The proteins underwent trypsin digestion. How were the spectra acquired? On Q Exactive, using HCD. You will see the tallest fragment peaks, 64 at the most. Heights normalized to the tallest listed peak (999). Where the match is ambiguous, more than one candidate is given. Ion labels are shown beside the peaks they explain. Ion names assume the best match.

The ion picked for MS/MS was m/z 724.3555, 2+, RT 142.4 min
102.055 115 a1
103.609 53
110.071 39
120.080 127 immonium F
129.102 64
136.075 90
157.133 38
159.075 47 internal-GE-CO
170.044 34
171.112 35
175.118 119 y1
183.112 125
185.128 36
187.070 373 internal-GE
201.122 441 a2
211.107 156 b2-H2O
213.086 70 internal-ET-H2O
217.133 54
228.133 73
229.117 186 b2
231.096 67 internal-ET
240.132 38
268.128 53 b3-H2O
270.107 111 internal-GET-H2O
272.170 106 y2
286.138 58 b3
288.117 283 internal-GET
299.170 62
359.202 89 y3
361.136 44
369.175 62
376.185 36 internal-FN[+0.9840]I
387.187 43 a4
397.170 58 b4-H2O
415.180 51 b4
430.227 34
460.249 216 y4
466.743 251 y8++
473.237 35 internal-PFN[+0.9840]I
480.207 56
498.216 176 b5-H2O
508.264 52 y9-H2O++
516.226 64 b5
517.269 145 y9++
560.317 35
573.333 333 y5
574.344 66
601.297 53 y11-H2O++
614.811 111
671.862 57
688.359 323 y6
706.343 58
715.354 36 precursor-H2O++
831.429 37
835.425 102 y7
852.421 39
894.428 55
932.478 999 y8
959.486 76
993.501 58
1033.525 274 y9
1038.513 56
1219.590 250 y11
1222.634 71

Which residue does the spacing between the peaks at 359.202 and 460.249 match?
Gap of 101.047 observed, consistent with residue mass 101.048 for threonine (T).

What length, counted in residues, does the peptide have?
13 residues long.

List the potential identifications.
EVGETPFN[+0.9840]ITSPR
Estimated probability: 99%
Next best: -